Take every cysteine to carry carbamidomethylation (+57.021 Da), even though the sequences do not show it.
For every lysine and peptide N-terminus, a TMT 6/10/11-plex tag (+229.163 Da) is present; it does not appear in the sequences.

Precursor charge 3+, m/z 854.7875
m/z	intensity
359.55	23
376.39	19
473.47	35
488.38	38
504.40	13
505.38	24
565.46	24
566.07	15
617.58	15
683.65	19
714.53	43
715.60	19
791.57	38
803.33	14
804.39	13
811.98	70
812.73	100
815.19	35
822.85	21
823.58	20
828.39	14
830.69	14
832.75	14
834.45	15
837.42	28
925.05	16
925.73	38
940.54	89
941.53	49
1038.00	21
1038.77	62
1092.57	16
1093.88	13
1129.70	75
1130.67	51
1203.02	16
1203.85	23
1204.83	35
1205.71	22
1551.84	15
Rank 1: EEPEPEPPTVVPQADEGRK
Probability correct: 0.90
Other contenders: none in contention
Modified residues: only the fixed ones | Chemical formula: C106[13C]8H182N26[15N]2O38 | Theoretical neutral mass: 2561.3379 Da | Precursor error: +1.1 ppm | Intensity explained: 44% | Cleavages seen: 5 of 18 | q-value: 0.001 | Protein: Nonsense-mediated mRNA decay factor SMG5 (Smg5, Q6ZPY2) | Protein's organism: Mus musculus
Fragment annotation: 940.54 is b6, 1129.70 is y8, 811.98 is y13++, 1130.67 is y8 isotope, 941.53 is b6 isotope, 714.53 is b4, 488.38 is b2, 565.46 is y8++, 1038.00 is y17++, 715.60 is b4 isotope, 376.39 is y1, 925.05 is y15++, 803.33 is y13-H2O++, 1093.88 is y18-H2O++ or b18++

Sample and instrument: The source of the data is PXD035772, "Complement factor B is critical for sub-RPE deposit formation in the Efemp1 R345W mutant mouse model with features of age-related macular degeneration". Species of origin: Mus musculus. Proteolytic enzyme: trypsin. Setup: Orbitrap Fusion Lumos, CID. The fragment scans are low resolution (about ±0.5 m/z).